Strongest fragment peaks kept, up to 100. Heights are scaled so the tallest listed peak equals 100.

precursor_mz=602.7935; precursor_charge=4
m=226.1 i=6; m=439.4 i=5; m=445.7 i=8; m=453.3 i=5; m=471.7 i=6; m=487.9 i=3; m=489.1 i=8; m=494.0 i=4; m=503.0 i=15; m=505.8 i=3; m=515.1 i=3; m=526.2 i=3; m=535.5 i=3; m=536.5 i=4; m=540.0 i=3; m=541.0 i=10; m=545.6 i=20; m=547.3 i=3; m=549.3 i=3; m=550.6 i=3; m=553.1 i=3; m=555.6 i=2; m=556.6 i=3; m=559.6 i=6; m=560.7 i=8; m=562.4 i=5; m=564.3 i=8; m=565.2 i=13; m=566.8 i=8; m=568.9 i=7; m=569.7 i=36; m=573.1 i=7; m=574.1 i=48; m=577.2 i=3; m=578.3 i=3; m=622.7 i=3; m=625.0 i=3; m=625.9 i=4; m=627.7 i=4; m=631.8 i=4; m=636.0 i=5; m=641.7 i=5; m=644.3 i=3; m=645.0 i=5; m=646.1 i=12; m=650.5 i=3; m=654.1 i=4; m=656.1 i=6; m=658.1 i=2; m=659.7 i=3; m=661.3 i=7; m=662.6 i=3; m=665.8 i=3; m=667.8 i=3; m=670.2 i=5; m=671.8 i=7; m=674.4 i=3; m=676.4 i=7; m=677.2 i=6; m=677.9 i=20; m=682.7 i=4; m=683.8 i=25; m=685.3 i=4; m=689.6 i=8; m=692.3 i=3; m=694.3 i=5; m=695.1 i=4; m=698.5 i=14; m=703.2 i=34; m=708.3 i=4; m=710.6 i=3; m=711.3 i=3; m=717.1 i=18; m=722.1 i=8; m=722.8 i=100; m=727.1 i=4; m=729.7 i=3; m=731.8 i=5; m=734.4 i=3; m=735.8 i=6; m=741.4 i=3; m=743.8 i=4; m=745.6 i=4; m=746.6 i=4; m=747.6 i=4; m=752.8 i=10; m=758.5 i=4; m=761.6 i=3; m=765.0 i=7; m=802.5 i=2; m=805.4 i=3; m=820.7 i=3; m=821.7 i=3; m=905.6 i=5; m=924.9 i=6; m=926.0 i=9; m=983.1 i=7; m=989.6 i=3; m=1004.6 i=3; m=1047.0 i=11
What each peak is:
  676.4 y6
  805.4 y7
  564.3 y10^2
  646.1 y11^2
  703.2 y12^2
  752.8 y13^2
  722.8 y19^3
  905.6 b8
  1004.6 b9
  503.0 b9^2
Proposed peptides: {"DKPRGFGFVNYANHEC(+57.02)AQKAV": "99%"}
Modifications: carbamidomethylation on C16; Intensity explained: 26%; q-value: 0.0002; Measured neutral mass: 2407.145 Da; Order taken from the database: D1-K2, P3-F8, A12-H14, C16-V21

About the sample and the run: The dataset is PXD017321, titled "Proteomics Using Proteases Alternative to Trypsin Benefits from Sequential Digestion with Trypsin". Sample species: Schizosaccharomyces pombe OY26. Sample details: strain: oy26; material: whole cell lysate; extract: in-gel digest with AspN. Protein cleavage by Asp-N. The fragmentation method was CID, and the measurements were made on LTQ Orbitrap Elite. Low-resolution MS/MS; allow 0.5 m/z on fragment masses.